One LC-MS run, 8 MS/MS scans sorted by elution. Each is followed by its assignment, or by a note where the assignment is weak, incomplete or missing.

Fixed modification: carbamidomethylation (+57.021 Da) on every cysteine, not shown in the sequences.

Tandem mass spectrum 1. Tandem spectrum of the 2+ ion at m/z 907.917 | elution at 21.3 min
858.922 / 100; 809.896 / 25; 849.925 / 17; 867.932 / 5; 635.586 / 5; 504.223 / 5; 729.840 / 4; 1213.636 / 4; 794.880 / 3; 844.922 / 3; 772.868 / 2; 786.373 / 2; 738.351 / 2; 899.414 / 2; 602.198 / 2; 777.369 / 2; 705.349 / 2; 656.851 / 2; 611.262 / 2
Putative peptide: no peptide assigned

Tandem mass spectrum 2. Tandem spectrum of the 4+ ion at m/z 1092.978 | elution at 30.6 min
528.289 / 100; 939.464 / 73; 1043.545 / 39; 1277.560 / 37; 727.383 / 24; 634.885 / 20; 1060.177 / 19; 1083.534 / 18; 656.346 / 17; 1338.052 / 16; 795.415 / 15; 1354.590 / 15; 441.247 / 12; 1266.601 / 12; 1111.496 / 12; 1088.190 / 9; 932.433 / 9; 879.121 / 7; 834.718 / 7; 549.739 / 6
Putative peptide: unknown

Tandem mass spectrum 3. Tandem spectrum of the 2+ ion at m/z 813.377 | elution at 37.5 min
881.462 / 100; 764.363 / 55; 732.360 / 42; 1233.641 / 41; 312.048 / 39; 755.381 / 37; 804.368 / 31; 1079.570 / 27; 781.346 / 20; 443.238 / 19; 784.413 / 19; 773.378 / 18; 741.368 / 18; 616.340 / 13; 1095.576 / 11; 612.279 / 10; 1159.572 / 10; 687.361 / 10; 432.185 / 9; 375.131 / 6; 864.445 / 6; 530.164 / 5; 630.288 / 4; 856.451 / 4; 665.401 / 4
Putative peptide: QPS(ph)PGPTPPPFPGNR
Match confidence: fairly high
Other possibilities: none
Explained intensity: 46%
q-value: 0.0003
Identified fragments:
881.462 / 100 = y8; 764.363 / 55 = unassigned; 732.360 / 42 = unassigned; 1233.641 / 41 = y12; 312.048 / 39 = unassigned; 755.381 / 37 = unassigned; 804.368 / 31 = prec-H2O++; 1079.570 / 27 = y10; 781.346 / 20 = unassigned; 443.238 / 19 = y4; 784.413 / 19 = y7; 773.378 / 18 = unassigned; 741.368 / 18 = unassigned; 616.340 / 13 = unassigned; 1095.576 / 11 = unassigned; 612.279 / 10 = unassigned; 1159.572 / 10 = unassigned; 687.361 / 10 = y6; 432.185 / 9 = unassigned; 375.131 / 6 = unassigned; 864.445 / 6 = y8-NH3; 530.164 / 5 = b5-NH3; 630.288 / 4 = unassigned; 856.451 / 4 = unassigned; 665.401 / 4 = unassigned

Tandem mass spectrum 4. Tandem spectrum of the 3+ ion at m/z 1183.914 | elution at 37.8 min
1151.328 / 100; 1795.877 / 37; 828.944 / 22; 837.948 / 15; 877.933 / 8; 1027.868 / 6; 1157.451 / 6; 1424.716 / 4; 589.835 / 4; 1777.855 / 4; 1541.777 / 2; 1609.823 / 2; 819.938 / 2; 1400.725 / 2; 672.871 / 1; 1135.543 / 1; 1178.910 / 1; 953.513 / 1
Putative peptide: WGQPPSPTPVPRPPDADPNTPS(ph)PKPLEGRPER
Match confidence: low
Other possibilities: none
Identified fragments:
1151.328 / 100 = unassigned; 1795.877 / 37 = b17; 828.944 / 22 = y15-H3PO4++; 837.948 / 15 = unassigned; 877.933 / 8 = y15++; 1027.868 / 6 = unassigned; 1157.451 / 6 = unassigned; 1424.716 / 4 = y12-H2O; 589.835 / 4 = y10++; 1777.855 / 4 = b17-H2O; 1541.777 / 2 = unassigned; 1609.823 / 2 = b15; 819.938 / 2 = unassigned; 1400.725 / 2 = unassigned; 672.871 / 1 = y12-H3PO4++; 1135.543 / 1 = unassigned; 1178.910 / 1 = unassigned; 953.513 / 1 = y8

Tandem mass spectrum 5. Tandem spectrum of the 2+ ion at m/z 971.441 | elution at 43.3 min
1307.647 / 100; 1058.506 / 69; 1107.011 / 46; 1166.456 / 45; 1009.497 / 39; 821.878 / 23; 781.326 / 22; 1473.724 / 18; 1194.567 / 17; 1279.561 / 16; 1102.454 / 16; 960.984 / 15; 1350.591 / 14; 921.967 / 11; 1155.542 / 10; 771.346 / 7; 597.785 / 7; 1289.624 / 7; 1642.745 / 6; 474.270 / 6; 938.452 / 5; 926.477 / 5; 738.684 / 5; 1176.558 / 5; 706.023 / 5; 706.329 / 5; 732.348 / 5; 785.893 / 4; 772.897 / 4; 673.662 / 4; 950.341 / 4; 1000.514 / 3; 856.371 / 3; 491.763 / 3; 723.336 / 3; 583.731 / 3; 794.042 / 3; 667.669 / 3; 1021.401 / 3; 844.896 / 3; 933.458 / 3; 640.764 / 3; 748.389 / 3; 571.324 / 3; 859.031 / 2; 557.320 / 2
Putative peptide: no confident match

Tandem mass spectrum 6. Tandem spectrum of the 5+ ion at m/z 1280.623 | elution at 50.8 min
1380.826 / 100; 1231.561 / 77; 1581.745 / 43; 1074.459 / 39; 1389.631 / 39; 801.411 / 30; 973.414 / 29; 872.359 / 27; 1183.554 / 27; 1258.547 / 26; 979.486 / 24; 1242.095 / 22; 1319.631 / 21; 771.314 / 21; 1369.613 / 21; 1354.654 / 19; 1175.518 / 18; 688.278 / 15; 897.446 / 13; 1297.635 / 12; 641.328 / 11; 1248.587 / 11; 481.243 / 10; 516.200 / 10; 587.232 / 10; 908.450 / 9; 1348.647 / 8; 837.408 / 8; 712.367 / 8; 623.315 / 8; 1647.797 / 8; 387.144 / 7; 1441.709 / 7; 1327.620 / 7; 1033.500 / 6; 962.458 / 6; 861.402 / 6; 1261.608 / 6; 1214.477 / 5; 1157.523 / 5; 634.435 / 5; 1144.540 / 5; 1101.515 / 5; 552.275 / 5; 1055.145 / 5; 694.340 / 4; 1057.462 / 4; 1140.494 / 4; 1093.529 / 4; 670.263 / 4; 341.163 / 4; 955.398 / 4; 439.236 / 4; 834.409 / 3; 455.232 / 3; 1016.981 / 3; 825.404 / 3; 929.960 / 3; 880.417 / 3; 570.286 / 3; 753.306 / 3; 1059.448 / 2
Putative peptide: no confident match

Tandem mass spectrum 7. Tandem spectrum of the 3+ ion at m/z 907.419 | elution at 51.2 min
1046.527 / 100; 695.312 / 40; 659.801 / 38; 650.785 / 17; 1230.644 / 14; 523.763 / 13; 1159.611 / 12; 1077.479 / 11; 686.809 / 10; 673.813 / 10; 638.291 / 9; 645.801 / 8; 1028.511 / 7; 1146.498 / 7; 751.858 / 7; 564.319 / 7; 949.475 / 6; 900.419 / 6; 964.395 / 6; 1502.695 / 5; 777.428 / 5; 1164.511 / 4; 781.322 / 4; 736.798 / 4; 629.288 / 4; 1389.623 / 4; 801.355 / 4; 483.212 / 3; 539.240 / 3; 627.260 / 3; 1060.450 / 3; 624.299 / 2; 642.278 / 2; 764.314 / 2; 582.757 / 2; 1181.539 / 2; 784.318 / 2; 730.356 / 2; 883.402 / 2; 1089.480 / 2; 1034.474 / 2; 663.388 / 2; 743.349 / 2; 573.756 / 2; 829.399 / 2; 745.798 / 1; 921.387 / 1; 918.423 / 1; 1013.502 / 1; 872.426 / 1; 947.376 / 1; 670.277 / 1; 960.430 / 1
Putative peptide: no peptide assigned

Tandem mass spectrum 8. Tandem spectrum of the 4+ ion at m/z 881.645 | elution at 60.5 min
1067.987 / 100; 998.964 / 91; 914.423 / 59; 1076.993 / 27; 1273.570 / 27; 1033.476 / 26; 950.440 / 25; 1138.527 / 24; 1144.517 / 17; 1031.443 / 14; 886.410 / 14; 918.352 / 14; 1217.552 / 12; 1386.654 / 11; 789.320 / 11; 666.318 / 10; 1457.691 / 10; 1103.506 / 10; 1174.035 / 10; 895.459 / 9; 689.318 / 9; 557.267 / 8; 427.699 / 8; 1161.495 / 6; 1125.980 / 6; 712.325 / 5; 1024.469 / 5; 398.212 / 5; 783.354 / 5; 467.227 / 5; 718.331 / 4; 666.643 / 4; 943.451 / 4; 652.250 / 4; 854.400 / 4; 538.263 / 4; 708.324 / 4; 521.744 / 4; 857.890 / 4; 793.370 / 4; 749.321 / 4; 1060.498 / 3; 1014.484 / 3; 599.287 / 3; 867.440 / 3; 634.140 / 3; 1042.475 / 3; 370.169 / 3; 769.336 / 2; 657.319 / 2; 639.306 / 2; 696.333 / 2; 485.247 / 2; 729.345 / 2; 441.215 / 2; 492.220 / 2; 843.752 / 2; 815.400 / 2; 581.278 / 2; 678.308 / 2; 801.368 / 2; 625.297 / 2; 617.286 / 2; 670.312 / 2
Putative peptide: unassigned

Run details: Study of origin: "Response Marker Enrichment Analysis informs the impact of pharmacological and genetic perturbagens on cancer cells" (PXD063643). Species sampled: Homo sapiens. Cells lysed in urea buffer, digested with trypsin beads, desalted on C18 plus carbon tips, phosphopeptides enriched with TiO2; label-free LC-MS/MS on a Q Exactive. Sample conditions: strain: HL-60; material: acute myeloid leukaemia cell line cells; health: acute myeloid leukaemia; extract: phosphopeptide enrichment (TiO2). enzyme=trypsin. MS used: Q Exactive.